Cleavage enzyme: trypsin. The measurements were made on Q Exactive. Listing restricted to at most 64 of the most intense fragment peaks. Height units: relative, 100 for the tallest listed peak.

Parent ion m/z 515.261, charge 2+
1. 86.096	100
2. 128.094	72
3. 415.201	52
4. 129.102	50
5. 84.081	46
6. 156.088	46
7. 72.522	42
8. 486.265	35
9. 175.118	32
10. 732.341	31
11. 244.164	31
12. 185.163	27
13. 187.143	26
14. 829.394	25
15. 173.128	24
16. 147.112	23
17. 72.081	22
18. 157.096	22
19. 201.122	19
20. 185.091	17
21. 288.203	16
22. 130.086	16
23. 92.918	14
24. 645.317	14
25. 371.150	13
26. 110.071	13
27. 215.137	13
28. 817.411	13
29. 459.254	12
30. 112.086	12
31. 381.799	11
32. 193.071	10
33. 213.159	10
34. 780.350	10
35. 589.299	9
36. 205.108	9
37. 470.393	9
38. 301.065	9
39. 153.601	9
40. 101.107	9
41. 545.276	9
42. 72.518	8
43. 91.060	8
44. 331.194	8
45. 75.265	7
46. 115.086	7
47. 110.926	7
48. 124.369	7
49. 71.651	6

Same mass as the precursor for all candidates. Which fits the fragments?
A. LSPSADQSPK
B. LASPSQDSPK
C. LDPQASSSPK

A, sequence LSPSADQSPK.

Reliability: 0.99
Fragment assignments: 147.11 y1; 244.16 y2; 331.19 y3; 459.25 y4; 645.32 y6; 732.34 y7; 829.39 y8; 415.20 y8 2+; 201.12 b2; 129.10 y1-H2O; 130.09 y1-NH3; 173.13 a2; 84.08 immonium K-NH3; 86.10 immonium L/I; 101.11 immonium K